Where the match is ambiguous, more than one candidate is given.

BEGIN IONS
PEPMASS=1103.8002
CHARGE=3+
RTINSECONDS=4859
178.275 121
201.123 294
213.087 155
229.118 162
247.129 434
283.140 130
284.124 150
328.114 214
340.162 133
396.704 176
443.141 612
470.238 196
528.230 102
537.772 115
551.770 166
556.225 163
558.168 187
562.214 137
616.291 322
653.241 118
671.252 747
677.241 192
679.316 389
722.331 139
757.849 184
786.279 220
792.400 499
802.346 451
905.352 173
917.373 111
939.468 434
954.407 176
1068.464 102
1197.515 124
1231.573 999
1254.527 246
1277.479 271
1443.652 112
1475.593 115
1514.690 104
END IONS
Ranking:
#1 PGQATSHIFYEPDAYDDLDQEDPDDDLDI	99%
Modified residues: none
Elemental formula: C143H201N33O58
Bonds covered: 14 of 28
Neutral mass: 3308.379 Da
Order not fixed by the main ion series: P1-Q3, A4-H7, P12-D13, Y15-D17, L18-D19, Q20-E21, P23-D26, D28-I29
Peak labels:
y2	247.129
y7	802.346
y8	917.373
b3	283.140
b7	679.316
b7(2+)	340.162
b8	792.400
b8(2+)	396.704
b9	939.468
b9(2+)	470.238
b10(2+)	551.770
b11	1231.573
b11(2+)	616.291
b13	1443.652
b13(2+)	722.331
b14	1514.690
b14(2+)	757.849
b17(2+)	954.407
b19(2+)	1068.464
b22(2+)	1254.527
b26(2+)	1475.593
y2-18	229.118
int. PD	213.087
int. PDA	284.124
int. DPD	328.114
int. DPDD	443.141
int. PDDDL	556.225
int. PDAYD	562.214
int. PDDDLD	671.252
int. PDAYDD	677.241

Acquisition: The proteins had been digested by trypsin. MS instrument: Orbitrap Fusion Lumos.